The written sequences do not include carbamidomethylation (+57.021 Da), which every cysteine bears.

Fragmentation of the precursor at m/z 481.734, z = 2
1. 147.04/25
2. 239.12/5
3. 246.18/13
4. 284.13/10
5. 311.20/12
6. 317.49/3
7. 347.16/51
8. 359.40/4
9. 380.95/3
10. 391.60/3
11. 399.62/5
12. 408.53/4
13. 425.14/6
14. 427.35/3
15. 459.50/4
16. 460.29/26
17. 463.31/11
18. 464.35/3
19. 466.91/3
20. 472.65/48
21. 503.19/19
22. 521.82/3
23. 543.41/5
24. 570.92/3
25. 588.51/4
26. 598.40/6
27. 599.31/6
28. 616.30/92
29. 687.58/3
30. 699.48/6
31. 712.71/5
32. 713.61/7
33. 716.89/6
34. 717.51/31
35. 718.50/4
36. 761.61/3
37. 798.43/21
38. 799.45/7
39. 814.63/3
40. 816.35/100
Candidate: MGGEQITVQ
Estimated confidence: 99%
PTMs: none
Calculated mass: 961.4539 Da
Backbone bonds with an ion: 4 of 8
Protein: Large ribosomal subunit protein uL3 (rplC, P42920)
Position in protein: 164-172
Termini: one end was not made by the enzyme
Order taken from the database: M1-G3, E4-Q5, T7-V8
Peak assignments:
816.35 b8
616.30 b6
347.16 y3
472.65 parent-H2O^2
717.51 y6
460.29 y4
147.04 y1
798.43 b8-H2O
503.19 b5
246.18 y2 or b3
599.31 b6-NH3
598.40 b6-H2O
718.50 y6 isotope

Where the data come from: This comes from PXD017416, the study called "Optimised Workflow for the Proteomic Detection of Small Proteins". Source species: Bacillus subtilis subsp. subtilis str. 168. Sample details: strain: 168 trp+; material: cells; extract: trypsin digest; method: LTQ Orbitrap Elite, CID. Proteins were subjected to digestion with trypsin. Fragmentation used: CID. Fragments were measured at unit resolution, so match them within 0.5 m/z.